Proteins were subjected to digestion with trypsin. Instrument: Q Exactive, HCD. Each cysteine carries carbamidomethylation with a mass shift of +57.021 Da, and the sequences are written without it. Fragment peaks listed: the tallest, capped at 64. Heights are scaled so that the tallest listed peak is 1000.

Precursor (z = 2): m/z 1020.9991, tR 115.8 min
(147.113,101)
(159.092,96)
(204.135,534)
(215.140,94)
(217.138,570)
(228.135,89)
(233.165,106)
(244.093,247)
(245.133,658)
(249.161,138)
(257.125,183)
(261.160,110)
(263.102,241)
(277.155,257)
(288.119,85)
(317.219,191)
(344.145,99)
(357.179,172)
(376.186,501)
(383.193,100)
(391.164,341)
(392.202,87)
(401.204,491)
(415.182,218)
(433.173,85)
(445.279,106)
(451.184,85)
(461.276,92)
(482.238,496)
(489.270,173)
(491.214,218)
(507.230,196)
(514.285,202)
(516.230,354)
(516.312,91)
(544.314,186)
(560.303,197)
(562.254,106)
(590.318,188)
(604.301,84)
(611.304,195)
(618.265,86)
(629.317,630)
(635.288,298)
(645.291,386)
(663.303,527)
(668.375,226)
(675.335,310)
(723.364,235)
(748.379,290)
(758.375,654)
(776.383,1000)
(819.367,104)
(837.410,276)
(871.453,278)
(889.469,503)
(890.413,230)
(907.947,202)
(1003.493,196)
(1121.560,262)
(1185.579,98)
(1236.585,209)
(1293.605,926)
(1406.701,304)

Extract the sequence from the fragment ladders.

With a charge of 2+, the precursor at m/z 1020.9991 amounts to 2039.984 Da as a neutral molecule.

Reading from the C-terminal end, the y series starts at water plus a proton (19.018):
y1 147.113: +128.095 = K
y2 204.135: +57.022 = G
y3 317.219: +113.084 = L/I
y4 445.279: +128.060 = Q
y5 560.303: +115.024 = D
y6 723.364: +163.061 = Y
y7 837.410: +114.046 = N
y(n) 1121.560: +284.150 = a gap that may be Q + R (this step gives no order)
y(n) 1236.585: +115.025 = D
y(n) 1293.605: +57.020 = G
y(n) 1406.701: +113.096 = L/I
From the last y ion to the intact peptide (MH+): 634.29 = a gap of unknown composition

From the N-terminus, the b series, with one proton (1.007) as its origin:
b2 245.133: +244.126 = a gap that may be F + P, or L/I + M (this step gives no order)
b3 392.202: +147.069 = F
b4 507.230: +115.028 = D
b5 635.288: +128.058 = Q
b6 748.379: +113.091 = L/I

These singly charged ions give only part of the sequence: <gap 244.126>FDQLGD<gap 284.150>NYDQLGK. L = Leu or Ile.

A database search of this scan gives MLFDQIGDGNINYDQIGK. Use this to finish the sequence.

The gap of 244.126 is ML, calculated 244.125.
The gap of 284.150 is GNI, calculated 284.148.
The peptide's calculated mass is 2039.962 Da.

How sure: confident, 99%
Peak labels: y_1 = 147.11, y_2 = 204.14, a_2 = 217.14, b_2 = 245.13, y_3 = 317.22, int. DQI = 357.18, int. LFD = 376.19, int. FDQ = 391.16, b_3 = 392.20, y_4 = 445.28, b_4 = 507.23, y_5 = 560.30, b_5-NH3 = 618.27, b_5 = 635.29, y_6 = 723.36, b_6 = 748.38, y_7 = 837.41, y_16-NH3++ = 890.41, y_10 = 1121.56, y_11 = 1236.59, y_12 = 1293.61, y_13 = 1406.70